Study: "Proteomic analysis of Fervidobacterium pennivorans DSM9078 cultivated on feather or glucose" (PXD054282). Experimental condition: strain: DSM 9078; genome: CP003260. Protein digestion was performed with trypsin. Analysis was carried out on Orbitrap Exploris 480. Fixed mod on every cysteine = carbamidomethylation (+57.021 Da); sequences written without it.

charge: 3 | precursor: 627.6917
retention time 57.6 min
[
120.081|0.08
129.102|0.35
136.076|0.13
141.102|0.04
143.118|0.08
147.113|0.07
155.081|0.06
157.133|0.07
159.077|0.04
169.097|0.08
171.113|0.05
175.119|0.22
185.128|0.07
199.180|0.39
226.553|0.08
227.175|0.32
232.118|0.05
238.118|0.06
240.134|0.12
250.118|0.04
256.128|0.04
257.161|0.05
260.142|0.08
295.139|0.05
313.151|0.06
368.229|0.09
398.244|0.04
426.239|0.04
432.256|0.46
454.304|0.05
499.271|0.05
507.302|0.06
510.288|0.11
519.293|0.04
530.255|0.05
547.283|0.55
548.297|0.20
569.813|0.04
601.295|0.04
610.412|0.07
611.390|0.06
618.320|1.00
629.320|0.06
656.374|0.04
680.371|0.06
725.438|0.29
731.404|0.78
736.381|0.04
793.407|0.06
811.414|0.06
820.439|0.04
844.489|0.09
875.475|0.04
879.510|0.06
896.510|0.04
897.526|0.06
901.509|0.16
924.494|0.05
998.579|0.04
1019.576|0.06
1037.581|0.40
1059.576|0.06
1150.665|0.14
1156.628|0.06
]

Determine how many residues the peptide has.
Residue count: 19.

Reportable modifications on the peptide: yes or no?
Yes, the following: deamidation on N15.

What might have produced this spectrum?
1. ILMKPAAPGTGIIAN(+0.98)GTVR	99%

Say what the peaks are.
618.320	y6
731.404	y7
547.283	y5
432.256	y4
1037.581	b11
199.180	a2
227.175	b2
725.438	b7
175.119	y1
901.509	y9
1150.665	b12
240.134	PAA internal
510.288	b11-H2O 2+
368.229	KPAA internal
844.489	y8
260.142	MK internal
143.118	GI-CO internal
169.097	PA internal
157.133	IA-CO internal
185.128	IA internal
1156.628	y12
313.151	PGTG internal
155.081	PG internal
1059.576	y11
879.510	b9
238.118	PGT-H2O internal
1019.576	b11-H2O
171.113	GI internal
257.161	y2-NH3
530.255	y5-NH3
256.128	PGT internal
159.077	GT internal
519.293	b11 2+
141.102	PA-CO internal
601.295	y6-NH3
569.813	y12-H2O 2+

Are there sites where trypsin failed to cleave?
The peptide contains none.

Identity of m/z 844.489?
The annotation at m/z 844.489 is y8, which stands for the last 8 residues (IIANGTVR), charge 1+.

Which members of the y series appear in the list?
y1, y4, y5, y6, y7, y8, y9, y11 and y12.